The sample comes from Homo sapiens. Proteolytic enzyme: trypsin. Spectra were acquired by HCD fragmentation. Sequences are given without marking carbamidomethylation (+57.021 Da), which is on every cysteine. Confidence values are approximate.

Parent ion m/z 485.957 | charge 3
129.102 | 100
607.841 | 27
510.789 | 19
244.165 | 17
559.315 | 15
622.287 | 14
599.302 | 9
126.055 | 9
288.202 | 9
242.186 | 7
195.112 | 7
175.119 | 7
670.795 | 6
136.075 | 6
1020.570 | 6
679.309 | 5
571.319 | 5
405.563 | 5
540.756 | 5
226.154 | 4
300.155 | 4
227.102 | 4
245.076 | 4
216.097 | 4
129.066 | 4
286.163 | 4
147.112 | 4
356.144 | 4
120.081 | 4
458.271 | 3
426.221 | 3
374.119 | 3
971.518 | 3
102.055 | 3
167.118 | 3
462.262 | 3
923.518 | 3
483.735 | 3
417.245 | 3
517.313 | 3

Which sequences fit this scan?
  LKPPPPKVPEEPK (secure)

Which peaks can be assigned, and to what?
147.112 (y1+) | 244.165 (y2+) | 599.302 (y5+) | 300.155 (y5++) | 923.518 (y8+) | 462.262 (y8++) | 1020.570 (y9+) | 510.789 (y9++) | 559.315 (y10++) | 607.841 (y11++) | 405.563 (y11+++) | 242.186 (b2+) | 129.102 (y1-H2O+) | 226.154 (y2-H2O+) | 356.144 (int. PEE) | 517.313 (int. PPPPK) | 102.055 (immonium E)